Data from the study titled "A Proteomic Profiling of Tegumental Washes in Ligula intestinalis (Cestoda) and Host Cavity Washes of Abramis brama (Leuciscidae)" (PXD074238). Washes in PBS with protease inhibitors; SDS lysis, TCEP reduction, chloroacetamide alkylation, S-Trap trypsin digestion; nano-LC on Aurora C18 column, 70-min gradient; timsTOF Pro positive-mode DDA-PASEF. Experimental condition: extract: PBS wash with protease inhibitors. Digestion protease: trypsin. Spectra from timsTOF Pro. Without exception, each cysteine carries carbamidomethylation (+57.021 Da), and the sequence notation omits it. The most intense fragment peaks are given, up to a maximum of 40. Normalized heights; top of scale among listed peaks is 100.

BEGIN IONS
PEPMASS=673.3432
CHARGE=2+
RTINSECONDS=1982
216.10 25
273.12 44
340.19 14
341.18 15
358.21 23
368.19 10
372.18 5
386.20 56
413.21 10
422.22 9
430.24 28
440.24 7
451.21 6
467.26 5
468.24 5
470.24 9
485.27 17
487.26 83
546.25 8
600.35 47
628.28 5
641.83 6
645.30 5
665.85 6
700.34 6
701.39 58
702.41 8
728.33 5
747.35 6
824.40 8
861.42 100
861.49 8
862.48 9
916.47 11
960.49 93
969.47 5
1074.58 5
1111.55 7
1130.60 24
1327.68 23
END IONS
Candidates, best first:
1. NTGIVCTLGPASR - very strong
Monoisotopic mass: 1344.6820 Da
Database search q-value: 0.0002
Precursor neutral mass: 1344.672 Da
Matched peaks: 216.10 = b2, 273.12 = b3, 358.21 = a4, 368.19 = b4-H2O, 386.20 = b4, 413.21 = y4-NH3, 422.22 = y8-H2O++, 430.24 = y4, 467.26 = b5-H2O, 468.24 = b5-NH3, 470.24 = y5-NH3, 485.27 = b5, 487.26 = y5, 600.35 = y6, 628.28 = b6-NH3, 645.30 = b6, 701.39 = y7, 728.33 = b7-H2O, 861.42 = y8, 916.47 = b9, 960.49 = y9, 1130.60 = y11